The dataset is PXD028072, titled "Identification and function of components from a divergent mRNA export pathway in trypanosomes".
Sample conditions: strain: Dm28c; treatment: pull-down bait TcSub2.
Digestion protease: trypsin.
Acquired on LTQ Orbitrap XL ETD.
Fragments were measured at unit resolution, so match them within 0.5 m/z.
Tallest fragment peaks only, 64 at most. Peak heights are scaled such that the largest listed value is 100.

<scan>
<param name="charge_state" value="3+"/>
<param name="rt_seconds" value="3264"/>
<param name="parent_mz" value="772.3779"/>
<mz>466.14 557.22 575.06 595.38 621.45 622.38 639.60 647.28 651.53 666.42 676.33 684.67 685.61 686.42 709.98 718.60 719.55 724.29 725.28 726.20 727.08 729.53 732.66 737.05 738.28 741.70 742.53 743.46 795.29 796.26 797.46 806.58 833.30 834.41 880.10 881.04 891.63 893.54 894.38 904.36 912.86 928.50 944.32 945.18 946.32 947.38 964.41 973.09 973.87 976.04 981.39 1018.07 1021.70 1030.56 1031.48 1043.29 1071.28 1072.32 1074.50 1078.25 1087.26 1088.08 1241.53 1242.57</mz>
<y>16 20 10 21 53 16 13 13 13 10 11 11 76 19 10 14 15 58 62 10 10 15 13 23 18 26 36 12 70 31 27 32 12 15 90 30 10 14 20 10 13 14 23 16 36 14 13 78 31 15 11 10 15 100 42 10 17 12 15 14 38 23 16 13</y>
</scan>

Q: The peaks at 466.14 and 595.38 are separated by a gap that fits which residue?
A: Here the gap is 129.24, a match for glutamate (E) with its residue mass of 129.04.

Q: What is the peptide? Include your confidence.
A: AALDGEFEIKPYSVAEEYQR
Reliability: near certain

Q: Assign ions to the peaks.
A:
y3+ +YQR	466.14
y4+ +E	595.38
y5+ +E	724.29
y6+ +A	795.29
y7+ +V	894.38
y8+ +S	981.39
y10+ +PY	1241.53
y10++	621.45
y11++ +K	685.61
y13++ +EI	806.58
y14++ +F	880.10
y15++ +E	944.32
y16++ +G	973.09
y17++ +D	1030.56
y18++ +L	1087.26
y18+++	725.28
b6+	557.22
b8+ +FE	833.30
b9+ +I	946.32
b10+ +K	1074.50
b19++	1071.28
a7+ or y11-H2O++	676.33
y6+ iso1	796.26
b9+ iso1	947.38
y10+ iso1	1242.57

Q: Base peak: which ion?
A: What appears at m/z 1030.56 is y17++, namely the last 17 residues (DGEFEIKPYSVAEEYQR), charge 2+.

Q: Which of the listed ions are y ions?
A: y3, y4, y5, y6, y7, y8, y10, y11, y13, y14, y15, y16, y17 and y18.

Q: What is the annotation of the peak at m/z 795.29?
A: For m/z 795.29, the assignment is y6+: the last 6 residues (AEEYQR), charge 1+.